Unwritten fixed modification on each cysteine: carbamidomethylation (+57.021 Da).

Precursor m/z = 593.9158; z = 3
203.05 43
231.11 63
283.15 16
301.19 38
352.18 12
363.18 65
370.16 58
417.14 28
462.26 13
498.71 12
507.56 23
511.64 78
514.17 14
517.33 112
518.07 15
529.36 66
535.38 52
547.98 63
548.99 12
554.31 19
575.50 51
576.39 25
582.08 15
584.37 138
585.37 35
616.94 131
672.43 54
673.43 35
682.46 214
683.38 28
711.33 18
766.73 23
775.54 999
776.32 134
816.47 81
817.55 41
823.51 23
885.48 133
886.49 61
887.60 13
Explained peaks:
  203.05 a2
  231.11 b2
  301.19 y3
  417.14 b3
  517.33 y13^3
  535.38 y10^2
  616.94 y11^2
  682.46 y12^2
  711.33 b5
  775.54 y13^2
Peptide matches:
  TEWMYYHGHGGCPGK: very strong, 99%
Modifications: only the fixed ones
Chemical formula: C79H106N22O22S2
Explained intensity: 56%
Bonds covered: 5 of 14
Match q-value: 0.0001
Observed mass: 1778.726 Da
Stretches of unproven order: T1-E2, Y6-C12, P13-K15

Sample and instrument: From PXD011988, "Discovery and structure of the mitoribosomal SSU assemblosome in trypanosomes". Taxonomy: Trypanosoma brucei brucei TREU927. Conditions of this sample: strain: TREU927; material: affinity-purified mitoribosomal small subunit assembly intermediate. Digest: trypsin. These spectra were measured on LTQ Orbitrap Elite. Fragment tolerance: 0.5 m/z.